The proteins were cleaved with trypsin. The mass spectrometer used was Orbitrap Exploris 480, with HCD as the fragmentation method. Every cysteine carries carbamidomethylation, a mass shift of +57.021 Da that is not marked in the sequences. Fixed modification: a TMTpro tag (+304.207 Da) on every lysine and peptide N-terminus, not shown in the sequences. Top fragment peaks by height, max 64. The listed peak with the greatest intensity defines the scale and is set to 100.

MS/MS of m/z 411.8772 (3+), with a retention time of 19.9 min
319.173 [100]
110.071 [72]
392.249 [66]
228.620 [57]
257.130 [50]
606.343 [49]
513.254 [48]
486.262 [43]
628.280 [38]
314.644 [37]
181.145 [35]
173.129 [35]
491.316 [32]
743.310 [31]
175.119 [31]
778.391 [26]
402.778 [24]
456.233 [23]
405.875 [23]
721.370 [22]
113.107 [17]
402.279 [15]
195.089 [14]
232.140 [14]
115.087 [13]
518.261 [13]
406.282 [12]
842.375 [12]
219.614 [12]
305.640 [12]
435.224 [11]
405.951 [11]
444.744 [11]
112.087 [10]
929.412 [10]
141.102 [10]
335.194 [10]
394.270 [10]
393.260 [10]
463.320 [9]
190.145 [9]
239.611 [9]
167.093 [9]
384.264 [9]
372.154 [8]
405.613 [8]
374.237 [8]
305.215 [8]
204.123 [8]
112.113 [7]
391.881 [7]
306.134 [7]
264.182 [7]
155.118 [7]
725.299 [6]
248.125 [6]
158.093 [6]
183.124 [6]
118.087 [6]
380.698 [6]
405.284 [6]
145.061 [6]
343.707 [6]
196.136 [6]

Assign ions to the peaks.
y1 +R (175.12), y2 +G (232.14), y3 +S (319.17), y4 +H (456.23), y4^2+ (228.62), y5 +G (513.25), y5^2+ (257.13), y6 +N(+0.98) (628.28), y6^2+ (314.64), y7 +D (743.31), y7^2+ (372.15), y8 +V (842.38), b1 +S (392.25), b2 +V (491.32), b3 +D (606.34), b4 +N(+0.98) (721.37), b5 +G (778.39), y1-17 (158.09), y4-18^2+ (219.61), y5-18^2+ (248.13), y6-18^2+ (305.64), y6-17^2+ (306.13), y7-18 (725.30), a2 (463.32), prec-18^3+ (405.88), internal SG (145.06), internal GH-28 (167.09), internal GH (195.09), imm. H (110.07), imm. R-17 (112.09), tag ion (305.22)

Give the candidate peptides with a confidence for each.
SVDN(+0.98)GHSGR 99%

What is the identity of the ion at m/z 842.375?
m/z 842.375 represents y8, namely the last 8 residues (VDNGHSGR), charge 1+.